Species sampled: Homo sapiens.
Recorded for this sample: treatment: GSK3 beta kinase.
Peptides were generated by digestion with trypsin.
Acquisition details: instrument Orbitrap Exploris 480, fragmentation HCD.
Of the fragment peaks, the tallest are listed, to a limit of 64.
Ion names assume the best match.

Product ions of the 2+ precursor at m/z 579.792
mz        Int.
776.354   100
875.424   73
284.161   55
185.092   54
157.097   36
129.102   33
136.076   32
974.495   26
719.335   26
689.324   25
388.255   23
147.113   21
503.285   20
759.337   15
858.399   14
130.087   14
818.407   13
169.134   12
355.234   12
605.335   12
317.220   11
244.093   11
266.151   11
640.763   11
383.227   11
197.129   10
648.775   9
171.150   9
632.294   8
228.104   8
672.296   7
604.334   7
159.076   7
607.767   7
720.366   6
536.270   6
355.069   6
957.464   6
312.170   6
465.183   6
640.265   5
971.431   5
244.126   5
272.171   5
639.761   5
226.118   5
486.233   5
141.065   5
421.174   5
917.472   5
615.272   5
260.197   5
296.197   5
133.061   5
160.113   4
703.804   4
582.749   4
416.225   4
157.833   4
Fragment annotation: 272.17 y2, 632.29 y5, 689.32 y6, 776.35 y7, 875.42 y8, 974.50 y9, 536.27 y10 2+, 185.09 b2, 284.16 b3, 383.23 b4, 615.27 y5-NH3, 672.30 y6-NH3, 759.34 y7-NH3, 858.40 y8-NH3, 957.46 y9-NH3, 266.15 b3-H2O, 157.10 a2, 355.23 a4, 169.13 internal-PV-CO, 197.13 internal-PV, 296.20 internal-PVV
Best hit: SPVVSGD[+57.0215]TSPR (50%)
Observed mass: 1157.569 Da